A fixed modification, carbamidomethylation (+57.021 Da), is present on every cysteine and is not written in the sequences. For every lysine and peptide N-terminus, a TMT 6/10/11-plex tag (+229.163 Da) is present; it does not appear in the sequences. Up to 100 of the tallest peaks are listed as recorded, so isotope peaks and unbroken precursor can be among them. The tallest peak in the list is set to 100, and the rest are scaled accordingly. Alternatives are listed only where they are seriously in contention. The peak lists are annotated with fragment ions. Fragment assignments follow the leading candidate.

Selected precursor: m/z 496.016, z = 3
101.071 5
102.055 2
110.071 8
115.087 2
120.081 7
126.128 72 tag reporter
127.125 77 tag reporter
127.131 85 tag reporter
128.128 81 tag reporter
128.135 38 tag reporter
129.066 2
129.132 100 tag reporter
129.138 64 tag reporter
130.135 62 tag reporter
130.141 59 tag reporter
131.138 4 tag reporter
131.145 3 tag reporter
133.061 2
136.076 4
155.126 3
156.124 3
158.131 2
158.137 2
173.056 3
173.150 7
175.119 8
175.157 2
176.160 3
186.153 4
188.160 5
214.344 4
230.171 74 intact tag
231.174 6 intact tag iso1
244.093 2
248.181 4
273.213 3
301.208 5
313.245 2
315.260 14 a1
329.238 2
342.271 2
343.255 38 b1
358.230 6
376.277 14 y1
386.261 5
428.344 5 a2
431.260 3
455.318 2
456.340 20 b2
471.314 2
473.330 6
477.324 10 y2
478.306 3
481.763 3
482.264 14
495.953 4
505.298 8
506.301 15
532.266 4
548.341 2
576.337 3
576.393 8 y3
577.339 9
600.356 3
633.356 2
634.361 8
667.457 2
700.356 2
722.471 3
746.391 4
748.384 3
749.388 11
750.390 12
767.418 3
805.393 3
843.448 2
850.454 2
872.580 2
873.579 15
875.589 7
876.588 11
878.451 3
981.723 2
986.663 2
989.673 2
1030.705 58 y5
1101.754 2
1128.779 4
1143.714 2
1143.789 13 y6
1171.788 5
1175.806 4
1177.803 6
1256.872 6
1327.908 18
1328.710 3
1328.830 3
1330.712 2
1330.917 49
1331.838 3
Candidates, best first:
  LIPKVTK (prob. 0.95)
Modifications: only the fixed ones
Formula: C62[13C]12H131N12[15N]3O15
Calculated monoisotopic mass: 1485.0263 Da
Intensity explained: 69%
Residues the ladder does not order: P3-K4

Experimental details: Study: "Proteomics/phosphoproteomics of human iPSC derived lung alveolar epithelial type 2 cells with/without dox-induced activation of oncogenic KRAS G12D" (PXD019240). This one is from Homo sapiens. Sample conditions: strain: iPSC line with NKX2-1 GFP and SFTPC tdTomato reporters; material: iPSC-derived alveolar epithelial type 2 cells; genotype: doxycycline-inducible KRAS G12D in AAVS1; extract: whole proteome; tmt mix: doxycycline vs vehicle. The peptides result from digestion with trypsin. Instrument = Q Exactive HF-X. Fragment m/z values are singly charged equivalents where a charge could be assigned, and as recorded otherwise.